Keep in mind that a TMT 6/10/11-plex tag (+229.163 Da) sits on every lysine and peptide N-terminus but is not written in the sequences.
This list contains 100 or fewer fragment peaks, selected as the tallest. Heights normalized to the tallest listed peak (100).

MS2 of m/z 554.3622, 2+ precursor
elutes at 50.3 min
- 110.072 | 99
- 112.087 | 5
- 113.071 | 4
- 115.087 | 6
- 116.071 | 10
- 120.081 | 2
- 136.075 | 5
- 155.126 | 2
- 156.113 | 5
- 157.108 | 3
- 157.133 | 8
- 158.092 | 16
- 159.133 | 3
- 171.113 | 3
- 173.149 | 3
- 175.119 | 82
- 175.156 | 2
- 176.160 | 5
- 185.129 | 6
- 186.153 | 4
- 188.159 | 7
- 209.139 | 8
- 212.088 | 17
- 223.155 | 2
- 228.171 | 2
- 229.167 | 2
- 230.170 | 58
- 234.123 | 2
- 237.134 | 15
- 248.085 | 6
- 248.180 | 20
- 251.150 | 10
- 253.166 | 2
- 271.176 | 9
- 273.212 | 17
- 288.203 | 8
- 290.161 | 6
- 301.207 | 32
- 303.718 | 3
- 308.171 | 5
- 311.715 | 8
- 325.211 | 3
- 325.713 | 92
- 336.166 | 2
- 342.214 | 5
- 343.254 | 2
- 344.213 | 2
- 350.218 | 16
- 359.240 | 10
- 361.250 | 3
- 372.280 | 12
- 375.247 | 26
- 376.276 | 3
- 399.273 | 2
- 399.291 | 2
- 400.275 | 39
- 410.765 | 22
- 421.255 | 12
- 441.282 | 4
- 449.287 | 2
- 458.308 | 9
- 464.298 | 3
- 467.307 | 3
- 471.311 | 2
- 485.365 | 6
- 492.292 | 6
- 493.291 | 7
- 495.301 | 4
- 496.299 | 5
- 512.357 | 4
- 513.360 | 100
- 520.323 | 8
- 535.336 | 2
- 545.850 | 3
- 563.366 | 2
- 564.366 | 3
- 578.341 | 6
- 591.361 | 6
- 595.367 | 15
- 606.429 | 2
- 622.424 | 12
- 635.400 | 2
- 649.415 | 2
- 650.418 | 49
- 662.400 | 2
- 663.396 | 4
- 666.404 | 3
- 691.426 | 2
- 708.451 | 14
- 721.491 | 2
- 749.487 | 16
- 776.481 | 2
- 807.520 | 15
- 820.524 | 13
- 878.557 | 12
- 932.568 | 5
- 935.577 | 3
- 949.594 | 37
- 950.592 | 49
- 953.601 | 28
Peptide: AVLHVALR - 0.99
Mods: only the fixed ones | Cleavages seen: 7 of 7 | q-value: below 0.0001 | Taxon: Equus caballus | Neutral mass: 1106.710 Da | Order not fixed by the main ion series: none
Annotated peaks: 175.119 (y1+); 288.203 (y2+); 359.240 (y3+); 458.308 (y4+); 595.367 (y5+); 708.451 (y6+); 807.520 (y7+); 301.207 (b1+); 400.275 (b2+); 513.360 (b3+); 650.418 (b4+); 325.713 (b4++); 749.487 (b5+); 375.247 (b5++); 820.524 (b6+); 410.765 (b6++); 467.307 (b7++); 157.108 (y1-H2O+); 158.092 (y1-NH3+); 271.176 (y2-NH3+); 342.214 (y3-NH3+); 441.282 (y4-NH3+); 578.341 (y5-NH3+); 691.426 (y6-NH3+); 273.212 (a1+); 372.280 (a2+); 485.365 (a3+); 622.424 (a4+); 721.491 (a5+); 545.850 (prec-NH3++); 157.133 (int. AL-CO); 171.113 (int. VA); 185.129 (int. AL); 209.139 (int. HV-CO); 223.155 (int. LH-CO); 237.134 (int. HV); 251.150 (int. LH); 308.171 (int. HVA); 350.218 (int. VLH); 421.255 (int. LHVA); 449.287 (int. VLHV); 110.072 (H immonium); 112.087 (R-NH3 immonium); 230.170 (cleaved tag)

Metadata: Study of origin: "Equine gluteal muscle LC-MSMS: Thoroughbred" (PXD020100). Source species: Equus caballus. Sample details: strain: Thoroughbred; material: gluteus medius muscle; mixed groups: 5 RER-susceptible and 5 control horses in one TMT11 multiplex. Peptides were produced with trypsin as the protease. Mass spectrometer: Q Exactive HF.